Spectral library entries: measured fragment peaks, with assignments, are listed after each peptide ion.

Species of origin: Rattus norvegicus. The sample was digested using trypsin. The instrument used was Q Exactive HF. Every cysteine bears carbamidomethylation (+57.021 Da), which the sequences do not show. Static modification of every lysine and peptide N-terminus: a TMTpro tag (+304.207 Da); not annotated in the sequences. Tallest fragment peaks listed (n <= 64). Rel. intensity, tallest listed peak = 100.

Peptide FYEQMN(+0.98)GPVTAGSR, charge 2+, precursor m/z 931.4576
138.055 : 4; 175.119 : 3 "y1"; 204.086 : 2; 230.170 : 5; 232.177 : 2; 233.180 : 3;
305.214 : 5 "intact tag"; 323.225 : 3; 390.209 : 2 "y4"; 424.288 : 3 "a1"; 432.270 : 2; 433.273 : 7;
450.317 : 3; 451.319 : 9; 452.282 : 9 "b1"; 546.357 : 4; 549.385 : 2; 550.388 : 5;
615.346 : 4 "b2"; 673.413 : 2; 674.415 : 6; 687.379 : 3 "y7"; 700.370 : 2; 726.390 : 2;
727.374 : 3 "y8-NH3"; 744.399 : 100; 745.452 : 3; 759.523 : 6; 760.525 : 15; 813.420 : 4;
841.414 : 3 "y9-H2O"; 859.426 : 8 "y9"; 872.445 : 6 "b4"; 874.495 : 6; 975.547 : 3; 990.468 : 3 "y10";
990.613 : 3; 1003.484 : 4 "b5"; 1021.502 : 2; 1075.588 : 2; 1085.570 : 4; 1101.498 : 2 "b6-NH3";
1104.585 : 14; 1118.516 : 18 "b6"; 1119.655 : 3; 1175.536 : 4 "b7"; 1189.692 : 4; 1200.635 : 2;
1247.567 : 2 "y12"; 1313.720 : 4; 1410.631 : 4 "y13"; 1412.789 : 4; 1430.837 : 2; 1684.751 : 3;
1684.943 : 2; 1687.762 : 2; 1701.768 : 14; 1702.963 : 10; 1704.779 : 20; 1705.974 : 14;
1843.893 : 2; 1845.077 : 4; 1861.905 : 34 "prec"; 1863.095 : 32
Estimated probability: 99%

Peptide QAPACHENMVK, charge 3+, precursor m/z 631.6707
110.071 : 100 "Imm-H"; 175.119 : 6; 230.170 : 11; 233.180 : 8; 267.109 : 8 "internal HE"; 298.097 : 5 "internal CH";
305.214 : 10 "intact tag"; 323.225 : 18; 381.152 : 4 "internal HEN"; 388.288 : 5; 433.273 : 26 "b1"; 451.320 : 57 "y1";
503.291 : 6; 504.310 : 50 "b2"; 548.375 : 9; 550.388 : 39 "y2"; 601.363 : 7 "b3"; 644.405 : 10 "a4";
672.400 : 44 "b4"; 681.429 : 21 "y3"; 691.413 : 4; 709.272 : 4 "internal PACHEN"; 741.421 : 15; 778.444 : 5 "y4-NH3";
795.471 : 43 "y4"; 804.436 : 26 "a5"; 831.428 : 5; 832.430 : 80 "b5"; 843.431 : 9; 878.480 : 9;
906.504 : 4 "y5-H2O"; 907.488 : 5 "y5-NH3"; 924.514 : 26 "y5"; 930.462 : 7; 941.494 : 19 "a6"; 969.489 : 24 "b6";
1029.531 : 4; 1061.572 : 16 "y6"; 1070.537 : 10 "a7"; 1098.532 : 44 "b7"; 1101.596 : 13; 1167.553 : 6;
1184.579 : 13 "a8"; 1212.573 : 61 "b8"; 1228.556 : 6; 1232.570 : 4; 1282.552 : 5; 1315.619 : 5 "a9";
1343.616 : 18 "b9"; 1389.695 : 18 "y9"; 1442.686 : 7 "b10"; 1460.732 : 7 "y10"; 1571.717 : 10; 1579.750 : 6;
1714.831 : 9; 1718.847 : 8; 1731.854 : 23; 1735.866 : 22; 1869.966 : 4; 1875.970 : 9;
2040.096 : 5; 2044.110 : 5; 2209.210 : 10; 2365.325 : 28
Estimated probability: 99%